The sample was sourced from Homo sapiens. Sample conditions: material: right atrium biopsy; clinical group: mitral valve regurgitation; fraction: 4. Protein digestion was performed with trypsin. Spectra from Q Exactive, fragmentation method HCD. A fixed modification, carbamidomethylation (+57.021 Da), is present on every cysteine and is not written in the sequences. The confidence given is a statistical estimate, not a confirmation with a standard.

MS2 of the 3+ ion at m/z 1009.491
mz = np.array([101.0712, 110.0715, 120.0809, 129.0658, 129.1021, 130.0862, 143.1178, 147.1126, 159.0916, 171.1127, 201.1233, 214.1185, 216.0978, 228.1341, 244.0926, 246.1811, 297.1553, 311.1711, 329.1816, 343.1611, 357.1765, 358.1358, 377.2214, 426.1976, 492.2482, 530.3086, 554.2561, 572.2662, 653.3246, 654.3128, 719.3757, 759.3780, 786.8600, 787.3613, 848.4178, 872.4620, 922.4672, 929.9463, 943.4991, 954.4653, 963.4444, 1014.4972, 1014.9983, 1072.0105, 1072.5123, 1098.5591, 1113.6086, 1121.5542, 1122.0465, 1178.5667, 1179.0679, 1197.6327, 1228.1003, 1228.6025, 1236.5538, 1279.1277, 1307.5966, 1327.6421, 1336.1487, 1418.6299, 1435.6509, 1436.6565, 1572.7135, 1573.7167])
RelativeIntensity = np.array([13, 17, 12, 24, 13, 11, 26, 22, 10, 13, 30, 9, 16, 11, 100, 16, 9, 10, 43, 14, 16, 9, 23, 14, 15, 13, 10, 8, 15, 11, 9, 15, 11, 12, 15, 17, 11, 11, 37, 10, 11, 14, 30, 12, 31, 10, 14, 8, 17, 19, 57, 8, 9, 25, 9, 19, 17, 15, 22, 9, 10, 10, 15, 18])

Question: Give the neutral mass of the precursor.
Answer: Applying (m/z − 1.00728) × 3 yields 3025.451 Da.

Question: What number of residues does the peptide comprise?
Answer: A total of 28 residues.

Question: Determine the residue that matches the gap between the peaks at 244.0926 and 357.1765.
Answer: Between the peaks lies a gap of 113.0839, matching leucine or isoleucine (L/I), for which the residue mass is 113.0841.

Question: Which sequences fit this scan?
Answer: GADINTVNVDGLTALHQACIDENLDMVK (very high)

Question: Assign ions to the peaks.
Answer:
ion	m/z
a(2)	101.0712
immonium H	110.0715
b(2)	129.0658
y(1)-18	129.1021
y(1)-17	130.0862
int GL-28	143.1178
y(1)	147.1126
int GL	171.1127
int TV	201.1233
int VN	214.1185
a(3)	216.0978
int IN	228.1341
b(3)	244.0926
y(2)	246.1811
a(4)	329.1816
int DIN	343.1611
b(4)	357.1765
y(3)	377.2214
y(4)	492.2482
b(6)-18	554.2561
b(6)	572.2662
b(7)-18	653.3246
y(6)	719.3757
y(13)(2+)	786.8600
y(13)(2+) M+1	787.3613
y(7)	848.4178
y(8)	963.4444
y(18)(2+)	1014.4972
y(18)(2+) M+1	1014.9983
y(19)(2+)	1072.0105
y(19)(2+) M+1	1072.5123
y(20)(2+)	1121.5542
y(20)(2+) M+1	1122.0465
y(21)(2+)	1178.5667
y(22)(2+)	1228.1003
y(22)(2+) M+1	1228.6025
y(10)	1236.5538
y(11)	1307.5966
y(12)-17	1418.6299
y(12)	1435.6509
y(12) M+1	1436.6565
y(13)	1572.7135
y(13) M+1	1573.7167

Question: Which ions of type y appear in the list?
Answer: y1, y2, y3, y4, y6, y7, y8, y10, y11, y12, y13, y18, y19, y20, y21 and y22.

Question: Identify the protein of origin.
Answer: Protein phosphatase 1 regulatory subunit 12B (PPP1R12B, O60237), residues 81 to 108.

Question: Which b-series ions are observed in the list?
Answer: b2, b3, b4 and b6.